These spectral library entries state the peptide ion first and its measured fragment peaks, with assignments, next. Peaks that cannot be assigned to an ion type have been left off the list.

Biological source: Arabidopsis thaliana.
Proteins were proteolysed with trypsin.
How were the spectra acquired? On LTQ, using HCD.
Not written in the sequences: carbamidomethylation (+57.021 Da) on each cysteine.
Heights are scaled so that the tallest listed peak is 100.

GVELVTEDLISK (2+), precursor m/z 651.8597
"102.06","18" = imm E
"129.10","100" = a2
"147.11","29" = y1
"157.10","77" = b2
"234.14","26" = y2
"286.14","68" = b3
"347.23","13" = y3
"399.22","23" = b4
"459.21","17" = int. TEDL
"805.43","58" = y7
"904.50","36" = y8
"1017.59","14" = y9
Confidence: 0.99

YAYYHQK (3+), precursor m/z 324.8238
"110.07","26" = imm H
"129.10","39" = y1-H2O
"130.09","20" = y1-NH3
"136.08","100" = imm Y
"147.11","35" = y1
"207.11","29" = a2
"235.11","9" = b2
"258.15","7" = y2-NH3
"412.23","7" = y3
"575.29","9" = y4
Confidence: 0.95

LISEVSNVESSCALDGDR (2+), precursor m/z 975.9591
"175.12","31" = y1
"199.18","74" = a2
"201.12","8" = int. IS
"217.08","45" = int. SE
"227.17","51" = b2
"296.20","11" = b3-H2O
"298.14","7" = int. SEV-H2O
"301.15","10" = int. VSN
"312.16","9" = int. ISE-H2O
"314.21","20" = b3
"316.15","48" = int. SEV
"330.17","12" = int. ISE
"347.17","85" = y3
"403.18","7" = int. SEVS
"415.26","7" = a4
"425.24","27" = b4-H2O
"429.23","32" = int. ISEV
"443.25","35" = b4
"462.19","33" = y4
"514.32","12" = a5
"524.31","8" = b5-H2O
"542.32","12" = b5
"575.28","16" = y5
"646.32","17" = y6
"806.34","17" = y7
"842.46","11" = b8
"893.38","25" = y8
"980.41","55" = y9
"1091.44","11" = y10-H2O
"1109.45","100" = y10
"1208.52","31" = y11
"1322.56","29" = y12
"1392.57","8" = y13-NH3
"1409.59","74" = y13
"1508.66","16" = y14
"1724.74","12" = y16
Confidence: 0.99

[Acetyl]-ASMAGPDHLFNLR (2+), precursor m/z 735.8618
"104.05","100" = imm M
"120.08","28" = imm F
"175.12","57" = y1
"201.09","52" = b2
"304.13","34" = a3
"314.12","49" = b3-H2O
"332.13","91" = b3
"403.16","41" = b4
"506.27","30" = y8 2+
"534.78","92" = y9 2+
"549.31","42" = y4
"635.82","25" = y11 2+
"662.40","31" = y5
"679.33","32" = y12 2+
"799.46","44" = y6
"1011.53","50" = y8
"1068.56","92" = y9
"1139.59","55" = y10
Confidence: 0.99

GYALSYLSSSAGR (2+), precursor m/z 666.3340
"136.08","100" = imm Y
"175.12","38" = y1
"193.10","46" = a2
"221.09","89" = b2
"292.13","86" = b3
"564.27","55" = y6
"677.36","43" = y7
"840.42","40" = y8
"927.45","77" = y9
Confidence: 0.99